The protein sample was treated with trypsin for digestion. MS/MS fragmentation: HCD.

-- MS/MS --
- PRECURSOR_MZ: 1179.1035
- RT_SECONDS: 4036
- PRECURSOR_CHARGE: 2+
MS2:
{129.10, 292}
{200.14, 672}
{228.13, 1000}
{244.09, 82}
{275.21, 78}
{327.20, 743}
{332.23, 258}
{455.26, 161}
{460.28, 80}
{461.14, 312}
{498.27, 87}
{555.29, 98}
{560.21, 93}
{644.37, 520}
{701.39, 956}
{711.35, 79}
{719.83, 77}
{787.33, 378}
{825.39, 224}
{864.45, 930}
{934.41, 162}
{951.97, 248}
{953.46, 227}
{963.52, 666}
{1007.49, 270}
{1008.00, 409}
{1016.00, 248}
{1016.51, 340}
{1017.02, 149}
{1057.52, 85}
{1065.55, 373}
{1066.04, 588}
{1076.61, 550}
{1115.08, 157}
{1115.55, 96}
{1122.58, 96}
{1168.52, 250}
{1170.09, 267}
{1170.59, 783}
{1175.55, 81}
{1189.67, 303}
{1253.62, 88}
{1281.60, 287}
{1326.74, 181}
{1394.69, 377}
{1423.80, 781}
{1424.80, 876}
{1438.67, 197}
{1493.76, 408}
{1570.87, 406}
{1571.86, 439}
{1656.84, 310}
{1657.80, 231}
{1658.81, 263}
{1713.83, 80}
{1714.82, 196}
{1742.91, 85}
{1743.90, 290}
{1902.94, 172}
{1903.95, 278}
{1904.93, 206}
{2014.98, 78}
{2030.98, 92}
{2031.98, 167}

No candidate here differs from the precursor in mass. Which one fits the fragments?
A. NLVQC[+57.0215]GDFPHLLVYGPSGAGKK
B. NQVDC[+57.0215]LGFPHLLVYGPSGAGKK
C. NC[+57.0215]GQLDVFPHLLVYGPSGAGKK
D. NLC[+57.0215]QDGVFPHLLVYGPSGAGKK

Option A, NLVQC[+57.0215]GDFPHLLVYGPSGAGKK. The b and y ions that match come to 29 for A, 20 for B, 20 for C and 22 for D.

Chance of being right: 99%
Peak labels: b2 at 228.13, y8 at 701.39, y9 at 864.45, y14 13C at 1424.80, precursor-NH3 2+ at 1170.59, y14 at 1423.80, b3 at 327.20, a2 at 200.14, y10 at 963.52, y11 at 1076.61, y7 at 644.37, y19-NH3 2+ 13C at 1008.00, b13 at 1493.76, y15 at 1570.87, b7 at 787.33, b12 at 1394.69, y20 2+ at 1065.55, y19 2+ 13C at 1016.51, internal QC[+57.0215]GD at 461.14, b14 at 1656.84, y12 at 1189.67, y1-H2O at 129.10, b11 at 1281.60, y18 13C at 1903.95, y19-NH3 2+ at 1007.49, precursor-H2O 2+ at 1170.09, y3 at 332.23, b10 at 1168.52, y18 2+ at 951.97, y19 2+ at 1016.00, y13 at 1326.74, y18 at 1902.94, y19 13C at 2031.98, b8 at 934.41, b4 at 455.26, y19 at 2030.98, internal PSGAGK at 498.27, y17 at 1742.91, y5 at 460.28, b15 at 1713.83, y2 at 275.21